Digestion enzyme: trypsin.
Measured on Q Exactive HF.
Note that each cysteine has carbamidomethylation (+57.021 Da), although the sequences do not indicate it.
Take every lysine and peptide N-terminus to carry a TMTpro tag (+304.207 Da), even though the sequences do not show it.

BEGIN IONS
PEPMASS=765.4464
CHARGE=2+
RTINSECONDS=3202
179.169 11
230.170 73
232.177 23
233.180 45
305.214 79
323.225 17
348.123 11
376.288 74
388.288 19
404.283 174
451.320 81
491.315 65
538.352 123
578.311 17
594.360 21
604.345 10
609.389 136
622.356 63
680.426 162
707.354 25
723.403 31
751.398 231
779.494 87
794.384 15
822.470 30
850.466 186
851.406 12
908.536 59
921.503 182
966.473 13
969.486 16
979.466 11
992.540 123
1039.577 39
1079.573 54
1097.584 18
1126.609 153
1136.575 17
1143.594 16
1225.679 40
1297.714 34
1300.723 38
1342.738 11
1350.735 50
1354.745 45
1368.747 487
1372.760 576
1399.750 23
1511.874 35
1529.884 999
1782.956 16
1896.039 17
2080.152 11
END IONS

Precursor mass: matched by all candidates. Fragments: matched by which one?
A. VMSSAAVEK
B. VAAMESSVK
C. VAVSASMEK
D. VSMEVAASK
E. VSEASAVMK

The answer is D, VSMEVAASK. Matched b and y fragment ions: 6 for A, 4 for B, 4 for C, 16 for D and 6 for E.

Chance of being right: 99%
Peak annotations:
- 451.32: y1
- 538.35: y2
- 609.39: y3
- 680.43: y4
- 779.49: y5
- 908.54: y6
- 1039.58: y7
- 1126.61: y8
- 404.28: b1
- 491.32: b2
- 622.36: b3
- 751.40: b4
- 850.47: b5
- 921.50: b6
- 992.54: b7
- 1079.57: b8
- 604.35: b3-18
- 376.29: a1
- 594.36: a3
- 723.40: a4
- 822.47: a5
- 1529.88: precursor
- 348.12: int(SME)
- 305.21: tag ion